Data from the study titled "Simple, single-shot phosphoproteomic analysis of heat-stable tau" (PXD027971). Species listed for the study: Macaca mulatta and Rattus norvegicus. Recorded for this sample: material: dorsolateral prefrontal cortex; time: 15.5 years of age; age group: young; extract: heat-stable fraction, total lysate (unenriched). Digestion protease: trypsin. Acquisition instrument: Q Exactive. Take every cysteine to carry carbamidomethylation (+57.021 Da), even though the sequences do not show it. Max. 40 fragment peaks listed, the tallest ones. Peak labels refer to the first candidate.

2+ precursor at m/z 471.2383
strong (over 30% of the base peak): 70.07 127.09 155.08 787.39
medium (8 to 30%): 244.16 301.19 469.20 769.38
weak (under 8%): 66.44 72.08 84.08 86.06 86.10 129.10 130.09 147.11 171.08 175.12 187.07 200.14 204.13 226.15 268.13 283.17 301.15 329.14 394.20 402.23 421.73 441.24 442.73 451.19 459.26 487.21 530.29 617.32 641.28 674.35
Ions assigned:
* 147.11 = y1 +K
* 204.13 = y2 +G
* 301.19 = y3 +P
* 402.23 = y4 +T
* 459.26 = y5 +G
* 530.29 = y6 +A
* 617.32 = y7 +S
* 674.35 = y8 +G
* 787.39 = y9 +P(ox)
* 394.20 = y9(2+)
* 442.73 = y10(2+) +P
* 155.08 = b2 +GP
* 268.13 = b3 +P(ox)
* 129.10 = y1-H2O
* 130.09 = y1-NH3
* 283.17 = y3-H2O
* 441.24 = y5-H2O
* 769.38 = y9-H2O
* 127.09 = a2
* 171.08 = P(ox)G internal
* 329.14 = P(ox)GSA internal
* 487.21 = P(ox)GSAGT internal
* 70.07 = immonium P
* 84.08 = immonium K-NH3
Peptide call: GPP(ox)GSAGTPGK (highly likely)
Modifications: oxidation on P3; Calculated mass: 940.4614 Da; Matched intensity: 85%; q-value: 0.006; From protein: Collagen alpha-1(I) chain preproprotein (COL1A1, F7BJV7); Location: 1142-1152; Organism: Macaca mulatta; Neutral mass: 940.462 Da; Order taken from the database: none